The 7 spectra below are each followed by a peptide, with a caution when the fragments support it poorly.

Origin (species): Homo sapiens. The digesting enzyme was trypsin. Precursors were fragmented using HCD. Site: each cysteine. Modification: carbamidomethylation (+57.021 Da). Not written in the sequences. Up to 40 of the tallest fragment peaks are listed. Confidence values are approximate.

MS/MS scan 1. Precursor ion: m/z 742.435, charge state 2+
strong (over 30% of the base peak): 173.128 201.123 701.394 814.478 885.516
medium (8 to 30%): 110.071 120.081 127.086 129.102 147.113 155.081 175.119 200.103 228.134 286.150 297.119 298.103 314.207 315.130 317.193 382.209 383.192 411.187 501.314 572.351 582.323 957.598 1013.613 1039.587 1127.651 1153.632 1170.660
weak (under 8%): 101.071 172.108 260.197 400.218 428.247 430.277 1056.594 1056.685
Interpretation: SLLNK(carb)AIEAALAAR
ID confidence: high, 90%
Also possible: (carb)-SLLNKAIEAALAAR - very low, 10%
Identified fragments (first sequence):
y1+	175.119
y3+	317.193
y4+	430.277
y5+	501.314
y6+	572.351
y7+	701.394
y8+	814.478
y9+	885.516
y11+	1170.660
b2+	201.123
b3+	314.207
b4+	428.247
y10-NH3+	1039.587
y11-NH3+	1153.632
b5-NH3+	582.323
a2+	173.128
internal LN	228.134
internal NK(carb)	286.150

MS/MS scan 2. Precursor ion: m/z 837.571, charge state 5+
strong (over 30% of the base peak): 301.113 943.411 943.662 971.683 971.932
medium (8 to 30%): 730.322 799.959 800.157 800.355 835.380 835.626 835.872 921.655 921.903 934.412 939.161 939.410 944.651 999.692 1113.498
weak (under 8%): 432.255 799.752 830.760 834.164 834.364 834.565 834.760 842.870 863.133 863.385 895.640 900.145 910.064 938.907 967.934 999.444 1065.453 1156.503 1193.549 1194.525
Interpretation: N(deam)GQISSEEPKQEEEREQGSDEISHHEKMEEEDKER
ID confidence: moderate, 80%
Also possible: NGQ(deam)ISSEEPKQEEEREQGSDEISHHEKMEEEDKER - very low, 5%
Identified fragments (first sequence):
y3+	432.255
y7+	934.412
y8+	1065.453
y9+	1193.549
y11++	730.322
y27+++	1113.498
y28+++	1156.503
b3+	301.113
b9+	943.411
b21++	1194.525
b22+++	834.364
b23+++	863.385
p-NH3^5	834.164

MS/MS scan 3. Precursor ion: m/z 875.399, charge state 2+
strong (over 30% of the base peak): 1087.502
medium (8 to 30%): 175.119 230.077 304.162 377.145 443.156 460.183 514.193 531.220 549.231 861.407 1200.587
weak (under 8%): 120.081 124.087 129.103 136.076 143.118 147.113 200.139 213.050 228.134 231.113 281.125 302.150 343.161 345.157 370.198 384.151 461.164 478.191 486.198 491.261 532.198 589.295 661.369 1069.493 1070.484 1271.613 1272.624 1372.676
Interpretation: DNFTAIPEGTNGVEER via the M+1 peak
ID confidence: high, 90%
Identified fragments:
y1+	175.119
y2+	304.162
y5+	589.295
y8+	861.407
y10+	1087.502
y11+	1200.587
y12+	1271.613
y13+	1372.676
b2+	230.077
b3+	377.145
b4+	478.191
b5+	549.231
y10-H2O+	1069.493
y10-NH3+	1070.484
b2-NH3+	213.050
b4-H2O+	460.183
b4-NH3+	461.164
b5-H2O+	531.220
immonium F	120.081
y12+ isotope	1272.624

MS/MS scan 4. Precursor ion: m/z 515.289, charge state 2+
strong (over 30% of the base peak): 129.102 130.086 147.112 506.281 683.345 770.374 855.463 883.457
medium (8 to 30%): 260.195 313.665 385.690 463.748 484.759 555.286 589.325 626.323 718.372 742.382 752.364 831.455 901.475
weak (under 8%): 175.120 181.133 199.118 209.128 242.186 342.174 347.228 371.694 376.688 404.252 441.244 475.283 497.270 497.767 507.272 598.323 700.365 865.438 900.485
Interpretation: (ac)-RLENAGSLK
ID confidence: very high, 99%
Identified fragments:
y1+	147.112
y2+	260.195
y3+	347.228
y4+	404.252
y5+	475.283
y6+	589.325
y7+	718.372
y8+	831.455
b1+	199.118
b3+	441.244
b4+	555.286
b5+	626.323
b5++	313.665
b6+	683.345
b6++	342.174
b7+	770.374
b7++	385.690
b8+	883.457
y1-H2O+	129.102
y1-NH3+	130.086
y2-H2O+	242.186
y7-H2O+	700.365
b7-H2O+	752.364
b7-H2O++	376.688
b8-H2O+	865.438
a7+	742.382
a8+	855.463
p-H2O++	506.281

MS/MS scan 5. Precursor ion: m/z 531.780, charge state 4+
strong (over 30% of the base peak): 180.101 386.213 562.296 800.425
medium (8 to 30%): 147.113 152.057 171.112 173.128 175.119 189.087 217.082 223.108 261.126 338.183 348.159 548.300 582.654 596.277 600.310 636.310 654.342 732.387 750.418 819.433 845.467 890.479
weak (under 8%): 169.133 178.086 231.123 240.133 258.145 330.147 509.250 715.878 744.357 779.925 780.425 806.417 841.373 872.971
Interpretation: YSESVKEAQEKLEQAEKK
ID confidence: high, 90%
Identified fragments:
y1+	147.113
y6+	732.387
y7+	845.467
y12++	715.878
y13++	779.925
y15++	872.971
y17+++	654.342
a2+	223.108
y13++ isotope	780.425

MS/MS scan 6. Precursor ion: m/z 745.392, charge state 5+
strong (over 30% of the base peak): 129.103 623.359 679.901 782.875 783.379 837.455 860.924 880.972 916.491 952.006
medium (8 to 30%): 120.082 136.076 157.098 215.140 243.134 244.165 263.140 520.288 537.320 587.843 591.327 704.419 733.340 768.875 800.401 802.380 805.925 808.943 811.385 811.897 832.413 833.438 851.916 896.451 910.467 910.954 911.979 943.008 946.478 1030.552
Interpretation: AALEACHKGWGVSVVVGVAASGEEIATRPFQLVTGR
ID confidence: high, 90%
Identified fragments:
y9++	537.320
y10++	587.843
y11++	623.359
y12++	679.901
y14++	808.943
y15++	837.455
y16++	880.972
y17++	916.491
y18++	952.006
y18-H2O++	943.008
internal GV-CO	129.103
internal GV	157.098
internal LE-CO	215.140
internal LE	243.134
immonium F	120.082

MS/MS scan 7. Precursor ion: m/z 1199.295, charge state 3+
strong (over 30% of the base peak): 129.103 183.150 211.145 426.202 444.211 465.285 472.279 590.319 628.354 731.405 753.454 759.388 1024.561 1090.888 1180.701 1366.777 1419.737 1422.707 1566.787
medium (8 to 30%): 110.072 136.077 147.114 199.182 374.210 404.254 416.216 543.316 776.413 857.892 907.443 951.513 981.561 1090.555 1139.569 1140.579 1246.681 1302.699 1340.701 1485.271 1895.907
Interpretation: TILHYMGTSTFSEYTVVADISVAKIDPLAPLDK
ID confidence: high, 90%
Identified fragments:
y1+	147.114
y4+	472.279
y5+	543.316
y7+	753.454
y9+	981.561
y11+	1180.701
b4+	465.285
b5+	628.354
b6+	759.388
y1-H2O+	129.103
b15-H2O++	857.892
internal PL-CO	183.150
internal PL	211.145
immonium H	110.072
immonium Y	136.077